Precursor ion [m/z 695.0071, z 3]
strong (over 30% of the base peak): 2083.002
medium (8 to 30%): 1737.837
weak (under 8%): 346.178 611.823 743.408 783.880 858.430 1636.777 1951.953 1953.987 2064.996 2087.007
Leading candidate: MK[+86.0368]TATDEAYKDPSNLQGK
Certainty: 0.40
Observed mass: 2081.999 Da
Explained peaks: [(346.178, "b2"), (743.408, "y7"), (858.430, "y8"), (1636.777, "y15"), (1737.837, "y16"), (1951.953, "y17"), (2083.002, "prec")]

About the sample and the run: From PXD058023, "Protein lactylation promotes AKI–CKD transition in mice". Source organism: Mus musculus. Recorded for this sample: material: kidney. Peptides were generated by digestion with trypsin. Instrument = timsTOF Pro. Multiply charged fragments may be listed at their singly charged m/z, since the data were charge-deconvoluted.